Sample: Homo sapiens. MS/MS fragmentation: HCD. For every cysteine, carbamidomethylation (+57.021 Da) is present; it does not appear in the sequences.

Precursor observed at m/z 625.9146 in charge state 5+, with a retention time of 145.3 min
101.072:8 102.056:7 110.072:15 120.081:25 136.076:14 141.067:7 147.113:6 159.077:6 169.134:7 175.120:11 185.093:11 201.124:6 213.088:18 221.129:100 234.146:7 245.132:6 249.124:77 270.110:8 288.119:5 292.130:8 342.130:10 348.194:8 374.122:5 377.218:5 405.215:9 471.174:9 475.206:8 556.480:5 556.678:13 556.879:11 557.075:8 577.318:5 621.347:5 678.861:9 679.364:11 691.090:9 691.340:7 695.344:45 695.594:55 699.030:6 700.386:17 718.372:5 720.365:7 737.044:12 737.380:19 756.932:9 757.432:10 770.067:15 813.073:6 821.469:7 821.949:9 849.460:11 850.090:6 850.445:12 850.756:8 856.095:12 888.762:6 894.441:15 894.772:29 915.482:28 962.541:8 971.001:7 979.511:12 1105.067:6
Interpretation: TFVPDEEVGGHQGMELFVQRPEFHALR
Match probability: 0.99
Error: +5.7 ppm | Protein: Aminoacylase-1 (ACY1, Q03154) | Position in protein: 142-168 | Stretches of unproven order: T1-F2, G13-E15, F17-V18, Q19-L26
Peaks accounted for: 175.120 is y1 | 577.318 is y9++ | 700.386 is y11++ | 756.932 is y12++ | 915.482 is y15++ | 979.511 is y16++ | 699.030 is y17+++ | 1105.067 is y19++ | 737.044 is y19+++ | 770.067 is y20+++ | 856.095 is y22+++ | 894.441 is y23+++ | 556.480 is y24^5 | 249.124 is b2 | 348.194 is b3 | 971.001 is y16-NH3++ | 221.129 is a2 | 185.093 is int. PD-CO | 213.088 is int. PD | 342.130 is int. PDE | 374.122 is int. DEE | 471.174 is int. PDEE | 101.072 is imm(Q) | 102.056 is imm(E) | 110.072 is imm(H) | 120.081 is imm(F) | 556.678 is y24^5 13C | 556.879 is y24^5 13C2 | 557.075 is y24^5 13C3 | 737.380 is y19+++ 13C | 757.432 is y12++ 13C | 894.772 is y23+++ 13C